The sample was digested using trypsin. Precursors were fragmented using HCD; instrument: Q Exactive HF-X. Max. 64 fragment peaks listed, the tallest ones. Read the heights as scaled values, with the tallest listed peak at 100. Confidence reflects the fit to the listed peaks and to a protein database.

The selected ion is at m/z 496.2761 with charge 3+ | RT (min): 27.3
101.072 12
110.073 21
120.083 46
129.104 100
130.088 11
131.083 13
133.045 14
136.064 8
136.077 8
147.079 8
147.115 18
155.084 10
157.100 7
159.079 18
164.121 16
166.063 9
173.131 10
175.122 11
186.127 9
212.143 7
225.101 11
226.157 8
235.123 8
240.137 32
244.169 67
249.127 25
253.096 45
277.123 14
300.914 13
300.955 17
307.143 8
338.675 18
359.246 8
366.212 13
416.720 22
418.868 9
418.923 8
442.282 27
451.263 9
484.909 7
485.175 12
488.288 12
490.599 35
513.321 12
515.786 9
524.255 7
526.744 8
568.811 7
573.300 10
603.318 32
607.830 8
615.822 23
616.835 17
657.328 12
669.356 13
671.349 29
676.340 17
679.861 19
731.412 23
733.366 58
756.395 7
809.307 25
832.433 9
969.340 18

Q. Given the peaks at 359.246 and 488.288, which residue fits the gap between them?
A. The distance between the peaks is 129.042, which fits the residue mass of glutamate (E), 129.043.

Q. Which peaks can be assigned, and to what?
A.
101.072	immonium Q
175.122	y1
240.137	b2-NH3
359.246	y3
366.212	y6++
451.263	y8++
488.288	y4
490.599	precursor-NH3+++
515.786	y9++
603.318	y5
615.822	y11++
657.328	b6
671.349	y12-NH3++
679.861	y12++
731.412	y6
756.395	b7

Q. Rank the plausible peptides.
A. KQAQ[Deamidated]EAVKDEAIR - strong, 90% / KQ[Deamidated]AQEAVKDEAIR - very weak, 5%
Same sequence; the site is what is uncertain.

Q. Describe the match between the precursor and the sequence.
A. That is an error of +18.6 ppm, since the calculated m/z is 496.2669.

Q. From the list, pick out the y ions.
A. y1, y3, y4, y5, y6, y8, y9, y11 and y12.

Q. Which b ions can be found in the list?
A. b6 and b7.

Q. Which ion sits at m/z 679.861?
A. The signal at m/z 679.861 is annotated y12++: the last 12 residues (QAQEAVKDEAIR), charge 2+.